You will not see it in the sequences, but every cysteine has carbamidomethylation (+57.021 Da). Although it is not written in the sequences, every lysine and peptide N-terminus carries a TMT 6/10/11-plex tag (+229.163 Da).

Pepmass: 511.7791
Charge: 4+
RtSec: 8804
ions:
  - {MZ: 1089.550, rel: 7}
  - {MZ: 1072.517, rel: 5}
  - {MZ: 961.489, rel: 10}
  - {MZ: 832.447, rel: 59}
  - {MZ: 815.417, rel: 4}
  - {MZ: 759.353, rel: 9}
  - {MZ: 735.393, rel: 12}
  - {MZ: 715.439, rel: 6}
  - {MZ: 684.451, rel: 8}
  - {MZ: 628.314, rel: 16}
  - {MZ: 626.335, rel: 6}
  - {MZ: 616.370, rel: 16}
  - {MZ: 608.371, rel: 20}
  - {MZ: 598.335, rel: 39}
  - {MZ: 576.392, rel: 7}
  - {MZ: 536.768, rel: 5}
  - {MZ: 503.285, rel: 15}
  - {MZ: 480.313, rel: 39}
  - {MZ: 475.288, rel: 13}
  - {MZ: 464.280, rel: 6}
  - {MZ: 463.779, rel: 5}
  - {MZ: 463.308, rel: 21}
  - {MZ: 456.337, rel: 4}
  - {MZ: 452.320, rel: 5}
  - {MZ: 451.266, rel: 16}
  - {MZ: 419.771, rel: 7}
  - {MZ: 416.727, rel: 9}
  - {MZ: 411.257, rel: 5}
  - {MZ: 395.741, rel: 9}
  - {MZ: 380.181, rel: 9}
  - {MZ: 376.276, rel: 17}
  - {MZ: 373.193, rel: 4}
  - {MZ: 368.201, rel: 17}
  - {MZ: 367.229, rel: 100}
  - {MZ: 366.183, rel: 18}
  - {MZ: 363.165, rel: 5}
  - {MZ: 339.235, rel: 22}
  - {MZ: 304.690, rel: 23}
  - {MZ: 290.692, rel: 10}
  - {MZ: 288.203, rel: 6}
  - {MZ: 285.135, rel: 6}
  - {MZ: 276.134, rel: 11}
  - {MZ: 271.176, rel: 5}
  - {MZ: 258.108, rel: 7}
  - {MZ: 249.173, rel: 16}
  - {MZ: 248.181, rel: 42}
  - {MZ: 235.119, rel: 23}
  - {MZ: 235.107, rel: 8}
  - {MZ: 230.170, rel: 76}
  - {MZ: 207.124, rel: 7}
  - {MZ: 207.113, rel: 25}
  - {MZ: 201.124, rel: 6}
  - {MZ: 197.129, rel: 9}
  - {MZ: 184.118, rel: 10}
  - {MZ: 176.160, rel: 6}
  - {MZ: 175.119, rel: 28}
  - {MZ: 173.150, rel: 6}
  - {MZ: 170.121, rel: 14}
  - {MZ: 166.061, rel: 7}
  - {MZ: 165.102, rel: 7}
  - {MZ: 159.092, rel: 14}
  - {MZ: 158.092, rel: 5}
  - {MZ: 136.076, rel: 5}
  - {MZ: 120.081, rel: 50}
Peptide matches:
1. HLQLSFQEPHFYLR: secure, 99%
Mass error: -1.0 ppm
Matched intensity: 68%
Cleavages seen: 11 of 13
From protein: Forkhead box protein K1 (FOXK1, P85037)
Species: Homo sapiens
Neutral mass: 2043.087 Da
Stretches of unproven order: L4-F6
Fragment matches:
* 120.08 = imm(F)
* 136.08 = imm(Y)
* 158.09 = y1-NH3
* 175.12 = y1
* 184.12 = b1++
* 201.12 = internal LS
* 207.11 = internal SF-CO
* 207.12 = internal PH-CO
* 230.17 = tag ion
* 235.11 = internal SF
* 235.12 = internal PH
* 258.11 = internal QE
* 271.18 = y2-NH3
* 276.13 = internal FQ
* 285.14 = internal HF
* 288.20 = y2
* 304.69 = b3++
* 339.24 = a1
* 363.17 = internal SFQ
* 367.23 = b1
* 368.20 = y5++
* 395.74 = b5-H2O++
* 416.73 = y6++
* 451.27 = y3
* 452.32 = a2
* 480.31 = b2
* 536.77 = y8-NH3++
* 598.34 = y4
* 608.37 = b3
* 735.39 = y5
* 815.42 = y6-NH3
* 832.45 = y6
* 961.49 = y7
* 1072.52 = y8-NH3
* 1089.55 = y8
Likely co-fragmented peptide: AAMIVNQLSK, 3+, precursor 511.65. Ions: y1 376.28, y2 463.31, b3 503.29, y3 576.39, b4 616.37, b5 715.44

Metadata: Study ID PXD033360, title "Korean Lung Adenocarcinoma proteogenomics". Species: Homo sapiens. Recorded for this sample: material: lung tissue; clinical group: never-smoker lung adenocarcinoma without EGFR or ALK alteration; extract: tryptic peptides, high-pH reversed-phase fraction, global proteome; fraction: 1. The digest was prepared with trypsin. Precursors were fragmented using HCD; instrument: Q Exactive.